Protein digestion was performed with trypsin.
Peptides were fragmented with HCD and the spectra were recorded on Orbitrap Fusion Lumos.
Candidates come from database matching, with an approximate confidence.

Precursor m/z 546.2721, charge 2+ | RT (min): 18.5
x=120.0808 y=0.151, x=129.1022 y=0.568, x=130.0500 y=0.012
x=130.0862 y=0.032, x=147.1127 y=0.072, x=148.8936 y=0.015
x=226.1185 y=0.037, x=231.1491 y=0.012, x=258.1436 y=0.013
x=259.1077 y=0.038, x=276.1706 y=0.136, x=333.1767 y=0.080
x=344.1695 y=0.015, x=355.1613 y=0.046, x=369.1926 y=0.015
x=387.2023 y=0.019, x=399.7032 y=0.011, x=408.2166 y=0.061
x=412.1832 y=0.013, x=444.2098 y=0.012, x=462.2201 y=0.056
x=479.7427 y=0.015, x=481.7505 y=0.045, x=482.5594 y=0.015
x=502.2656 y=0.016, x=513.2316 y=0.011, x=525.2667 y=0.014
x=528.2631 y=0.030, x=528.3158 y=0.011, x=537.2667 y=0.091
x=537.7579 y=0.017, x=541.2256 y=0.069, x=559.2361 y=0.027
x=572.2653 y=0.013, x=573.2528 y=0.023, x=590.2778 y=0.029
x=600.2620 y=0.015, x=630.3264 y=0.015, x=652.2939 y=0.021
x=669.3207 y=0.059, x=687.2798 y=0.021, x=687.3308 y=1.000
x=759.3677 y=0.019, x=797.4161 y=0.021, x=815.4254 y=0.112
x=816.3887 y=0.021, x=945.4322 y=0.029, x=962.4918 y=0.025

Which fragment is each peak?
687.3308 y6 | 129.1022 y1-H2O | 120.0808 F immonium | 276.1706 int. FK | 815.4254 y7 | 537.2667 p-H2O 2+ | 333.1767 y3 | 147.1127 y1 | 541.2256 int. PQEGE | 408.2166 y7 2+ | 669.3207 y6-H2O | 462.2201 y4 | 355.1613 int. PQE | 481.7505 y8 2+ | 259.1077 b2-H2O | 226.1185 int. PQ | 130.0862 y1-NH3 | 590.2778 y5 | 945.4322 b8 | 962.4918 y8 | 573.2528 y5-NH3 | 816.3887 b7 | 797.4161 y7-H2O | 387.2023 b3-H2O | 759.3677 b6 | 537.7579 p-NH3 2+ | 502.2656 b4 | 344.1695 y6 2+ | 630.3264 b5 | 412.1832 int. PQEG | 258.1436 y2-H2O | 572.2653 y5-H2O | 130.0500 b1 | 444.2098 y4-H2O | 399.7032 y7-NH3 2+

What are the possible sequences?
* (ac)-SFKPQEGEK (confident)